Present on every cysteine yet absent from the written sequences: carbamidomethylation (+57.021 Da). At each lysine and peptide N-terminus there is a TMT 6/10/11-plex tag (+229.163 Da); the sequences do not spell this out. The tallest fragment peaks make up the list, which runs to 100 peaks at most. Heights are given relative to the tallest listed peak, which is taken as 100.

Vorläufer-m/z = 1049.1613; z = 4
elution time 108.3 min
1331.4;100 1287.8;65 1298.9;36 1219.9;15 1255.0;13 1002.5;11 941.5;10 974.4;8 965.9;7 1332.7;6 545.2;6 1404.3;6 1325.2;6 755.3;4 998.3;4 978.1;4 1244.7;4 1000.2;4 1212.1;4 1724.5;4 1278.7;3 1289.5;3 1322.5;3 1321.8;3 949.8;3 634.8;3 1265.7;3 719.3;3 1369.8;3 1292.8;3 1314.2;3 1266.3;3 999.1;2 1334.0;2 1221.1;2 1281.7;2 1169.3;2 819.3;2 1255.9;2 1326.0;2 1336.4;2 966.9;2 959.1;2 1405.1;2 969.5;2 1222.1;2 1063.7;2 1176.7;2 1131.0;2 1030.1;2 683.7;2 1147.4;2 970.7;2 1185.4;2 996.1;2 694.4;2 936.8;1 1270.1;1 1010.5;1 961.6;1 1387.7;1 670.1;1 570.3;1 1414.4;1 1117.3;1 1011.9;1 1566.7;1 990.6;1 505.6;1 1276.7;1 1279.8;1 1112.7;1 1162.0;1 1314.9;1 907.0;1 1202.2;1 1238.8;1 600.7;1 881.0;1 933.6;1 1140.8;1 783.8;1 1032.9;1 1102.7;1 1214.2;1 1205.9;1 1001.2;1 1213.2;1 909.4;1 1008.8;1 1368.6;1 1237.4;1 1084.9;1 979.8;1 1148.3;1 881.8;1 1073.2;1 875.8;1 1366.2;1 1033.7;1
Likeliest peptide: SLDPLGS[+79.9663]EEEAEAS[+79.9663]EDDS[+79.9663]LHLLGGGGRDS[+79.9663]EEEMLA
Reliability: high
PTMs: phosphorylation on S7, phosphorylation on S14, phosphorylation on S18 and phosphorylation on S29
Elemental formula: C156[13C]4H258N41[15N]O79P4S
Precursor mass error: -1.8 ppm
Share of listed intensity explained: 53%
From protein: Periodic tryptophan protein 2 homolog (PWP2, Q15269)
Observed mass: 4192.616 Da
Peak assignments:
mz,ion
545.2,b3
755.3,b5
1255.0,b32-H3PO4^3+
1265.7,y23-H3PO4^2+
1287.8,b32^3+
1289.5,y13-H3PO4
1298.9,b21-H3PO4^2+ or b33-H3PO4^3+
1331.4,b33^3+
1404.3,b22^2+

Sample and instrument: The sample derives from Homo sapiens. Experimental condition: strain: HEK293T; material: cells; extract: phosphopeptide enrichment (Fe-NTA); fraction: 2. Proteolysis was carried out with trypsin. Acquisition: CID on Orbitrap Fusion Lumos. Low-resolution MS/MS; allow 0.5 m/z on fragment masses.